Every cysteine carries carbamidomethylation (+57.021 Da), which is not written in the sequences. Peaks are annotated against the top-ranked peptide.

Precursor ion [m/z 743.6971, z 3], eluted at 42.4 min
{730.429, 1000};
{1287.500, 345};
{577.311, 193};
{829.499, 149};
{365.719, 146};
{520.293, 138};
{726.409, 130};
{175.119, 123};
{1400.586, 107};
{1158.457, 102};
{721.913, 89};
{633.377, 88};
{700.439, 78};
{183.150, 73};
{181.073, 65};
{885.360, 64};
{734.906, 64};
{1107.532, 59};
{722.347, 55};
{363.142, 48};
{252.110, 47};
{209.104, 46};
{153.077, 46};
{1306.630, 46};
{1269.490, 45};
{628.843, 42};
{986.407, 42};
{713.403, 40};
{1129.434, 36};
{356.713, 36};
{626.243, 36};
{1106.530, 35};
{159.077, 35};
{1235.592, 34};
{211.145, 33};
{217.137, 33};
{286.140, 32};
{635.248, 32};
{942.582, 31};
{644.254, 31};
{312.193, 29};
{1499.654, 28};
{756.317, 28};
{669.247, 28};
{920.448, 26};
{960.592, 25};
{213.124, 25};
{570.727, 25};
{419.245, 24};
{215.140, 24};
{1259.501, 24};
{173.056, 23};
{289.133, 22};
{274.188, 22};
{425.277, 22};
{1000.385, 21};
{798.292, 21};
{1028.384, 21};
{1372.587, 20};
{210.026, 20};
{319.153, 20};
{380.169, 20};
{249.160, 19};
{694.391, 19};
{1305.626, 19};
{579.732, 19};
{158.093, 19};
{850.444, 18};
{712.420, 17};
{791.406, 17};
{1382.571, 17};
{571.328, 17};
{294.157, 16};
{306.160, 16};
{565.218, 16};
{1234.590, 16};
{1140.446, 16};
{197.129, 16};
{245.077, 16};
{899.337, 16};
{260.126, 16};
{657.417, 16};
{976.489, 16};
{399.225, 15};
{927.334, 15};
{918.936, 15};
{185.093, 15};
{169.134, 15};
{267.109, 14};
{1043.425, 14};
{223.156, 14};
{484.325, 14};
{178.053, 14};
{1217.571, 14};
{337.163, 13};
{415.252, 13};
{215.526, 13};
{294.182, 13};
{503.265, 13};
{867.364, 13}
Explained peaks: 175.119 y1 +R | 306.160 y2 +M | 419.245 y3 +L | 520.293 y4 +T | 633.377 y5 +L | 730.429 y6 +P | 365.719 y6²⁺ | 829.499 y7 +V | 415.252 y7²⁺ | 942.582 y8 +I | 159.077 b2 +SA | 260.126 b3 +T | 756.317 b7 | 885.360 b8 +E | 986.407 b9 +T | 1043.425 b10 +G | 1158.457 b11 +D | 579.732 b11²⁺ | 1287.500 b12 +E | 644.254 b12²⁺ | 1400.586 b13 +I | 1499.654 b14 +V | 158.093 y1-NH3 | 289.133 y2-NH3 | 503.265 y4-NH3 | 712.420 y6-H2O | 713.403 y6-NH3 | 356.713 y6-H2O²⁺ | 1140.446 b11-H2O | 570.727 b11-H2O²⁺ | 1269.490 b12-H2O | 635.248 b12-H2O²⁺ | 1382.571 b13-H2O | 1259.501 a12 | 1372.587 a13 | 169.134 internal VP-CO | 173.056 internal GD | 183.150 internal PL-CO | 197.129 internal VP | 211.145 internal PL | 215.140 internal LT | 245.077 internal DE | 267.109 internal EH | 294.182 internal PLT-H2O | 312.193 internal PLT | 425.277 internal PLTL
Best candidate: SATTEEHETGDEIVPLTLMR (prob. 99%)
Modified residues: none
Intensity explained: 63%
Bond coverage: 15 of 19
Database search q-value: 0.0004
Source protein: Dihydrolipoamide acetyltransferase component of pyruvate dehydrogenase complex (NITINOP_0947, A0A0S4KWC8)
Taxon: Candidatus Nitrospira
Precursor neutral mass: 2228.069 Da

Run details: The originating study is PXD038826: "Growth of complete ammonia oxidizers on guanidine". Source species: Candidatus Nitrospira inopinata. Peptides were generated by digestion with trypsin. Spectra from Q Exactive HF, fragmentation method HCD.